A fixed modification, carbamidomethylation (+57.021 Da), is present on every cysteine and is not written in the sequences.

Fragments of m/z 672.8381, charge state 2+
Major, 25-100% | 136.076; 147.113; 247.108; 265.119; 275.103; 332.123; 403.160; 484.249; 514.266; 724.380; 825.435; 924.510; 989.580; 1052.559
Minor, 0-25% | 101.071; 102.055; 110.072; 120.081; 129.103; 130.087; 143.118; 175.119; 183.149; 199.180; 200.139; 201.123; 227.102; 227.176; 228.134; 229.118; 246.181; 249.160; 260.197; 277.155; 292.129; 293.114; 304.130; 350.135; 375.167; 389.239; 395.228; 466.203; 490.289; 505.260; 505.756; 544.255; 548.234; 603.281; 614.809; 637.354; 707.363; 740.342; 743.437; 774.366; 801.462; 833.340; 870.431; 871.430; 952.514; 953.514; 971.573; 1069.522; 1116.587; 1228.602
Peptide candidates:
* EYGAVTSFTELK: 0.99
Modified residues: none; Molecular formula: C61H93N13O21; Calculated mass: 1343.6609 Da; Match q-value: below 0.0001; From protein: Transforming growth factor beta receptor type 3 (Tgfbr3, O88393); Precursor neutral mass: 1343.662 Da
Fragment annotation:
ion	m/z
a1	102.055
F immonium	120.081
y1-18	129.103
y1-17	130.087
Y immonium	136.076
y1	147.113
VT internal	201.123
GAV internal	228.134
y2	260.197
a2	265.119
b2-18	275.103
YGA internal	292.129
b2	293.114
b3-18	332.123
b3	350.135
y3	389.239
b4-18	403.160
y4	490.289
b6-18	603.281
y5	637.354
y6-17	707.363
y6	724.380
y7	825.435
y8	924.510
y10	1052.559

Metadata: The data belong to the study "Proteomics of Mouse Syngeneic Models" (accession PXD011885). Taxon: Mus musculus. Sample conditions: strain: LLCsr; tumor type: lung cancer; extract: membrane-enriched fraction. enzyme=trypsin. The measurements used Q Exactive as the mass spectrometer and HCD for fragmentation.